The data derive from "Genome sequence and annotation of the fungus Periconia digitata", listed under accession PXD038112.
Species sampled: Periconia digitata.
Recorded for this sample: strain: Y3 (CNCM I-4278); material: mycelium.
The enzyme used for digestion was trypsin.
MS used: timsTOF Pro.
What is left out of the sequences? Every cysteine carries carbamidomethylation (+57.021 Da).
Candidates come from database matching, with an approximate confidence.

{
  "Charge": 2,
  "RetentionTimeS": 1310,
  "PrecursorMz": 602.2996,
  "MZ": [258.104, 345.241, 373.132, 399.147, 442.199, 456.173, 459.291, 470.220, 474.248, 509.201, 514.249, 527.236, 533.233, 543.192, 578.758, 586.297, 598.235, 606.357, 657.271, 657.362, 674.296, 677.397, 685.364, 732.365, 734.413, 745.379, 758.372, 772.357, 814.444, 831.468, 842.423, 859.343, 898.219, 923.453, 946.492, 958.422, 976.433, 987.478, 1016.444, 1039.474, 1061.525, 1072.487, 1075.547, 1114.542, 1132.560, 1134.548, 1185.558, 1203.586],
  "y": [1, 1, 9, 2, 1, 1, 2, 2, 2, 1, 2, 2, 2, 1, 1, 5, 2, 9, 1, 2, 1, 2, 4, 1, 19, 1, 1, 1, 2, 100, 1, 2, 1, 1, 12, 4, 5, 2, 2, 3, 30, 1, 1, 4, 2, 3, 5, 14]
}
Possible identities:
  AADDPGAFNVVK, probability 99%
PTMs: none | Share of listed intensity explained: 82% | Organism: Periconia digitata | Neutral mass: 1202.585 Da | Peptide ends: one end was not made by the enzyme
Peak labels: 258.104 is b3, 345.241 is y3, 373.132 is b4, 399.147 is internal ADDP, 459.291 is y4, 509.201 is b6-H2O, 586.297 is internal PGAFNV, 598.235 is b7, 606.357 is y5, 677.397 is y6, 734.413 is y7, 814.444 is y8-NH3, 831.468 is y8, 859.343 is b9, 946.492 is y9, 958.422 is b10, 1039.474 is b11-H2O, 1061.525 is y10, 1114.542 is y11-H2O, 1132.560 is y11, 1203.586 is precursor